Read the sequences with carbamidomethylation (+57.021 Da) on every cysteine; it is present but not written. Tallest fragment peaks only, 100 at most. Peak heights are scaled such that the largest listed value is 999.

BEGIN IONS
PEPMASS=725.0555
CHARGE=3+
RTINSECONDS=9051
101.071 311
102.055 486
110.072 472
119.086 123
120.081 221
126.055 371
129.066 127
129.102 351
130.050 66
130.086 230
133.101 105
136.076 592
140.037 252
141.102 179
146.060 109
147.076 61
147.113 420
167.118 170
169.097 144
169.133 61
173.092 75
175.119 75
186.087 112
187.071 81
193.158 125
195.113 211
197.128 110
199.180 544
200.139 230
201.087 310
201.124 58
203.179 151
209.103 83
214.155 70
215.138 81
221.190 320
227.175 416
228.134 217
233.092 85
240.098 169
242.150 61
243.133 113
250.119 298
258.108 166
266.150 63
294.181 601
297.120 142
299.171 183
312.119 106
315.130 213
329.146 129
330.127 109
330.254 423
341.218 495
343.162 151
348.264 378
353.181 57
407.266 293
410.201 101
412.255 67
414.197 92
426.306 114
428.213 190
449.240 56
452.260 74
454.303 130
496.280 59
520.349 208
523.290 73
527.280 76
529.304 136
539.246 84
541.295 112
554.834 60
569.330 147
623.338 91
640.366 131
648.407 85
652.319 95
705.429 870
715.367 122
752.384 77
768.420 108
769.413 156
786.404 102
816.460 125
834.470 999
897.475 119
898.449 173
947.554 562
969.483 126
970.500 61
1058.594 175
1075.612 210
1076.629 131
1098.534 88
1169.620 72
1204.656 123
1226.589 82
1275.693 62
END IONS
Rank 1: LLNIDAEEAEQLEGQLLFK (prob. 90%)
Modified residues: none
Intensity explained: 64%
Cleavages seen: 17 of 18
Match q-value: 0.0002
Measured neutral mass: 2172.145 Da
Marked peaks:
immonium Q 101.071
immonium E 102.055
immonium F 120.081
y1-H2O 129.102
y1-NH3 130.086
y1 147.113
internal AE-CO 173.092
internal GQ 186.087
internal DA 187.071
a2 199.180
internal LN-CO 200.139
internal AE 201.087
internal QL-CO 214.155
internal LE-CO 215.138
b2 227.175
internal LN 228.134
internal EQ-H2O 240.098
internal QL 242.150
internal LE 243.133
internal EQ 258.108
y2 294.181
internal EGQ-H2O 297.120
internal GQL 299.171
internal AEE-H2O 312.119
internal EGQ 315.130
internal AEQ 329.146
internal AEE 330.127
b3 341.218
internal NID 343.162
y3 407.266
internal GQLL 412.255
internal NIDA 414.197
a4 426.306
internal QLEG 428.213
b4 454.303
y4 520.349
y9-H2O++ 529.304
b5 569.330
b6-NH3 623.338
b6 640.366
y5 648.407
y6 705.429
b7-NH3 752.384
b7 769.413
y7-H2O 816.460
y7 834.470
b8 898.449
y8 947.554
b9 969.483
y9-NH3 1058.594
y9 1075.612
b10 1098.534
y10 1204.656
b11 1226.589
y11 1275.693

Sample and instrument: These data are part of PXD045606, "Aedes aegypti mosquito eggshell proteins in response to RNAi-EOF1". Sample organism: Aedes aegypti aegypti. The protease here was trypsin. Spectra from Q Exactive Plus.